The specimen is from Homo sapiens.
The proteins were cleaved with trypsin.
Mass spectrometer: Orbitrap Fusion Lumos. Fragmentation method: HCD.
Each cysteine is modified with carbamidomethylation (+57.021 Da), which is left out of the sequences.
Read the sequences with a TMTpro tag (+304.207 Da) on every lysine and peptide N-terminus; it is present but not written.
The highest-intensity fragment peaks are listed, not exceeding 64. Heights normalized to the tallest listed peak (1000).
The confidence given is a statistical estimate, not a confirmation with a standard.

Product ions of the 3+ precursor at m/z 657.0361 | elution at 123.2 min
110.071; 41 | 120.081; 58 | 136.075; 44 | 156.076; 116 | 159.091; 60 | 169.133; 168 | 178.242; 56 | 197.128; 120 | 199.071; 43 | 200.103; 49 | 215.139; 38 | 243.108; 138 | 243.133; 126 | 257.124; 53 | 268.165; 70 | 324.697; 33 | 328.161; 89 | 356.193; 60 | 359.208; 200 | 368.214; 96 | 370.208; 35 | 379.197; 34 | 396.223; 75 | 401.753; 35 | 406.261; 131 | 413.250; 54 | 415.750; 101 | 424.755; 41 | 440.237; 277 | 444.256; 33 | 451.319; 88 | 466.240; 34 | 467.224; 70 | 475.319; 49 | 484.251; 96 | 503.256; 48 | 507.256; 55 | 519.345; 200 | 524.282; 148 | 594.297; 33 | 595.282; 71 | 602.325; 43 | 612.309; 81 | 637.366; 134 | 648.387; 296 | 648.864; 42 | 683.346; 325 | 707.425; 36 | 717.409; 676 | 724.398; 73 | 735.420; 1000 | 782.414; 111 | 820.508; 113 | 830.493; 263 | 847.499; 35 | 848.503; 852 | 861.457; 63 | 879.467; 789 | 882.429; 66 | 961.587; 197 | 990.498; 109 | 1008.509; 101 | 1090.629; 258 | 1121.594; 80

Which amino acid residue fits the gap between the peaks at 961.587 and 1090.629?
The interval measures 129.042 and matches glutamate (E), residue mass 129.043.

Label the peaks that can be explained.
110.071  immonium H
156.076  y1
169.133  internal PV-CO
197.128  internal PV
200.103  internal AQ
215.139  internal IE-CO
243.108  y2
243.133  internal IE
257.124  internal QQ
268.165  internal PVA
328.161  internal AQQ
356.193  y3
370.208  internal QQI
396.223  internal PVAQ
406.261  b1
440.237  y8(2+)
466.240  y4-H2O
467.224  y4-NH3
484.251  y4
519.345  b2
524.282  internal PVAQQ
594.297  y5-H2O
595.282  y5-NH3
612.309  y5
637.366  internal PVAQQI
648.387  b3
683.346  y6
707.425  a4
717.409  b4-H2O
735.420  b4
782.414  y7
820.508  a5
830.493  b5-H2O
848.503  b5
861.457  y8-H2O
879.467  y8
961.587  b6
990.498  y9-H2O
1008.509  y9
1090.629  b7
1121.594  y10

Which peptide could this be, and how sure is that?
TIESILEPVAQQISH
Est. probability: 0.99

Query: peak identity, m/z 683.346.
The signal at m/z 683.346 is annotated y6: the last 6 residues (AQQISH), charge 1+.

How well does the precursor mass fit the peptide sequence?
The error is +0.6 ppm, given a calculated m/z of 657.0357.

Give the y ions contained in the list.
y1, y2, y3, y4, y5, y6, y7, y8, y9 and y10.

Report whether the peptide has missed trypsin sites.
No.